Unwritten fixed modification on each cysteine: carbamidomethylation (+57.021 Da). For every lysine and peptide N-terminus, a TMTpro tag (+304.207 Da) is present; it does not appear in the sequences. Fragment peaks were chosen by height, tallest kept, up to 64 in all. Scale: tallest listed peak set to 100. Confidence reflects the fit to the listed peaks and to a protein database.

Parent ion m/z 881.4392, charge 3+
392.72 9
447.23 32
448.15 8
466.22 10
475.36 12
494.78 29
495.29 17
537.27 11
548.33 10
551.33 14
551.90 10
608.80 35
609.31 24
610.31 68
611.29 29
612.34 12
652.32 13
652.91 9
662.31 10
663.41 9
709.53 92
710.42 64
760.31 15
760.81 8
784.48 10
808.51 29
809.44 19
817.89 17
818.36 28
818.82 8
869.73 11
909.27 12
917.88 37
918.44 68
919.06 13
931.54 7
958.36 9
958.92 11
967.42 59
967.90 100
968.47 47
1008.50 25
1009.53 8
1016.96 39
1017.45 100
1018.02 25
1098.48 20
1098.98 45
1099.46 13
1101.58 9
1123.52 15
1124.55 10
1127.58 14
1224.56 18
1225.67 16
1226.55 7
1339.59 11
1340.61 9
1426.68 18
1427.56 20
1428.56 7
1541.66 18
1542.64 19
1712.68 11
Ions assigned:
ion	m/z
b5^2	392.72
y5	447.23
y5 isotope	448.15
b6^2	466.22
b2	475.36
b7^2	494.78
b8^2	551.33
b9^2	608.80
y6	610.31
y6 isotope	611.29
b10^2	652.32
y7	709.53
b12^2	760.31
b5	784.48
y8	808.51
y8 isotope	809.44
b13^2	817.89
b15^2	918.44
b6	931.54
b16^2	967.90
y10	1008.50
y10 isotope	1009.53
b17^2	1017.45
b18^2	1098.98
b8	1101.58
y11	1123.52
y11 isotope	1124.55
y12	1224.56
y12 isotope	1225.67
y13	1339.59
y13 isotope	1340.61
y14	1426.68
y14 isotope	1427.56
y15	1541.66
y15 isotope	1542.64
Top candidate: AVHTAFGLDSDTDEAVVYGGTGR
Assignment confidence: 99%
Runners-up: none in contention
Calculated mass: 2641.2945 Da; Bonds covered: 14 of 22; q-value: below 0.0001; Species: Streptomyces formicae

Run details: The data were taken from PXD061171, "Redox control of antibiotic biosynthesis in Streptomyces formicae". Taxon: Streptomyces formicae. The sample: material: whole-cell biomass; medium: SFM agar; time: 5 days growth. Protein cleavage by trypsin. Mass spectrometer: Orbitrap Eclipse. Fragmentation method: CID. Fragment masses are of low resolution, good to about 0.5 m/z.